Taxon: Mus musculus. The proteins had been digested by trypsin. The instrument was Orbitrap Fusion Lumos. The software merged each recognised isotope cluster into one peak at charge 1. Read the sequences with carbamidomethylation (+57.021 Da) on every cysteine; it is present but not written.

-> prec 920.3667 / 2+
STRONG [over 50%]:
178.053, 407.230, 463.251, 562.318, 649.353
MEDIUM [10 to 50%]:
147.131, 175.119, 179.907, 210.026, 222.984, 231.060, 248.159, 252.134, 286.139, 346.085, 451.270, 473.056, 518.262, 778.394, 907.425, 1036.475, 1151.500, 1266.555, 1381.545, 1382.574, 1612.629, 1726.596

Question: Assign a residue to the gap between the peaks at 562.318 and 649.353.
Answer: A difference of 87.035 is observed; it matches serine (S), residue mass 87.032.

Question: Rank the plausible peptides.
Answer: LDDDDDDEEESVSQTK, probability 99%

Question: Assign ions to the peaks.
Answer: {"internal DD": 231.06, "y2": 248.16, "internal DDD": 346.09, "y4": 463.25, "y5": 562.32, "y6": 649.35, "y7": 778.39, "y8": 907.43, "y9": 1036.48, "y10": 1151.50, "y11": 1266.56, "y12": 1381.55}

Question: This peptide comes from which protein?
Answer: RNA-binding protein 34 (Rbm34, Q8C5L7), residues 82 to 97; the same sequence is also encoded elsewhere (other genes: 1).

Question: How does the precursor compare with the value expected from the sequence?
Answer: The calculated m/z is 920.3662, so the error is +0.6 ppm.

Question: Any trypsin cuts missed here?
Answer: There are none.

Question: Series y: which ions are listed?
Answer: y2, y4, y5, y6, y7, y8, y9, y10, y11 and y12.